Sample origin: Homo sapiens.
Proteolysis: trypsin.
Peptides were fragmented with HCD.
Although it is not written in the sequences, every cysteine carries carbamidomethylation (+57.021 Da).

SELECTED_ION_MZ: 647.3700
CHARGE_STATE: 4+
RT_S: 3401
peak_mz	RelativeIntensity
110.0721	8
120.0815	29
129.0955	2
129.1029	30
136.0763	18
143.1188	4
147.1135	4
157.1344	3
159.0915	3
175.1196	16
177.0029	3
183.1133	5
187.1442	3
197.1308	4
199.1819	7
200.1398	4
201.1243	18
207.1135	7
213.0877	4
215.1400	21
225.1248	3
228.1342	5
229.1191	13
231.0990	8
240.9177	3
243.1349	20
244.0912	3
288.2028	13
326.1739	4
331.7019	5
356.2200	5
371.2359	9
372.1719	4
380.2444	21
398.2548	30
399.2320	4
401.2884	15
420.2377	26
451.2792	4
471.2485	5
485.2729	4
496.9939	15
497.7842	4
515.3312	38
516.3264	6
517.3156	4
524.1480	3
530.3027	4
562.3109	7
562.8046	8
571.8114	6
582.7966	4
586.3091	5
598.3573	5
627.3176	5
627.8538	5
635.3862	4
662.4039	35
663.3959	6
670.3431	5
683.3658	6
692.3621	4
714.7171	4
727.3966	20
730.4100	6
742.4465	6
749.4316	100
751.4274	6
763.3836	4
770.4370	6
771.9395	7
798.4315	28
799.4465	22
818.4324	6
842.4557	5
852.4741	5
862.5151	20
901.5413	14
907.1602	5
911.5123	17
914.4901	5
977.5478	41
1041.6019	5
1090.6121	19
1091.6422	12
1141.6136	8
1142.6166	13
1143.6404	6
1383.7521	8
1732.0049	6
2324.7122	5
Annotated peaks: 120.08 is imm F | 175.12 is y1 | 183.11 is int. IS-H2O | 187.14 is int. LT-CO | 197.13 is int. LT-H2O | 200.14 is int. NL-CO | 201.12 is int. IS | 213.09 is int. TE-H2O | 215.14 is int. LT | 228.13 is int. NL | 229.12 is int. LD | 231.10 is int. TE | 243.13 is b4²⁺ | 244.09 is int. EN | 288.20 is y2 | 331.70 is y5²⁺ | 356.22 is int. LEI | 371.24 is b3 | 401.29 is y3 | 471.25 is int. EILD | 485.27 is b4 | 497.78 is b9-H2O²⁺ | 515.33 is y4 | 562.31 is b10-H2O²⁺ | 562.80 is b10-NH3²⁺ | 598.36 is b5 | 627.85 is b11²⁺ | 662.40 is y5 | 683.37 is b12-H2O²⁺ | 692.36 is b12²⁺ | 727.40 is b6 | 749.43 is y6 | 770.44 is a7 | 798.43 is b7 | 862.52 is y7 | 911.51 is b8 | 977.55 is y8 | 1090.61 is y9 | 1141.61 is b10 | 1383.75 is b12
Possible sequences: {"KIENLEALTELEILDISFNLLR": "strong"}
Chemical formula: C117H196N28O37; Explained intensity: 60%; Backbone bonds with an ion: 18 of 21